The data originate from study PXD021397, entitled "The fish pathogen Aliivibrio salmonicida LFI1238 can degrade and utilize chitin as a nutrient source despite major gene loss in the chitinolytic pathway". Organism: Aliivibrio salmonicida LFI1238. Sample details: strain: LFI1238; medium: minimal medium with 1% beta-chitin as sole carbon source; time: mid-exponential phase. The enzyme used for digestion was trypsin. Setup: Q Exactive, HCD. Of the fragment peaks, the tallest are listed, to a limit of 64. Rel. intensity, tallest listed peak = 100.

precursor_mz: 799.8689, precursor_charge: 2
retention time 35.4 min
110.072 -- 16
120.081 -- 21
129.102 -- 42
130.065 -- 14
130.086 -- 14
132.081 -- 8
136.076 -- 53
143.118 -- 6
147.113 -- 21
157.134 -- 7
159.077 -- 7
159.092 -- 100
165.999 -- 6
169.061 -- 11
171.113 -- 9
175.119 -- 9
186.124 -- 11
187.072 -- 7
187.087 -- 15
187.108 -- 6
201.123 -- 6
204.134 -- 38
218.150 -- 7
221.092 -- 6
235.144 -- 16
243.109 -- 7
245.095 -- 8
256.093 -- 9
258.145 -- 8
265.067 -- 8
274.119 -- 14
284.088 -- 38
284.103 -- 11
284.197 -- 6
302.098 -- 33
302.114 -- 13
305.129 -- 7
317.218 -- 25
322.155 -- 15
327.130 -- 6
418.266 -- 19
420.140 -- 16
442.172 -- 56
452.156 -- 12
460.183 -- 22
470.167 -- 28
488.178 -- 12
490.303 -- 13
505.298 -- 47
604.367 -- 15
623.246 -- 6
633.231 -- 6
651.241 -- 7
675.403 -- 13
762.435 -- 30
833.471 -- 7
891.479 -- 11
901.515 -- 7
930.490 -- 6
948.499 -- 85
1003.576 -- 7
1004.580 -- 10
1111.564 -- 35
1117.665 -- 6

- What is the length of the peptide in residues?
  15 residues in total.

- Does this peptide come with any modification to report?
  No, nothing to report.

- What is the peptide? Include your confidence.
  EGDWYGESAVSTLGK - 0.99

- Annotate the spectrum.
  * 147.113 = y1+ +K
* 204.134 = y2+ +G
* 317.218 = y3+ +L
* 418.266 = y4+ +T
* 505.298 = y5+ +S
* 604.367 = y6+ +V
* 675.403 = y7+ +A
* 762.435 = y8+ +S
* 891.479 = y9+ +E
* 948.499 = y10+ +G
* 1111.564 = y11+ +Y
* 187.072 = b2+ +EG
* 302.098 = b3+ +D
* 488.178 = b4+ +W
* 651.241 = b5+ +Y
* 129.102 = y1-H2O+
* 130.086 = y1-NH3+
* 186.124 = y2-H2O+
* 187.108 = y2-NH3+
* 930.490 = y10-H2O+
* 169.061 = b2-H2O+
* 284.088 = b3-H2O+
* 470.167 = b4-H2O+
* 633.231 = b5-H2O+
* 159.077 = a2+
* 460.183 = a4+
* 623.246 = a5+
* 143.118 = int(AV-CO)
* 171.113 = int(AV)
* 221.092 = int(YG)
* 258.145 = int(SAV)
* 274.119 = int(DW-CO)
* 302.114 = int(DW)
* 136.076 = immonium Y
* 159.092 = immonium W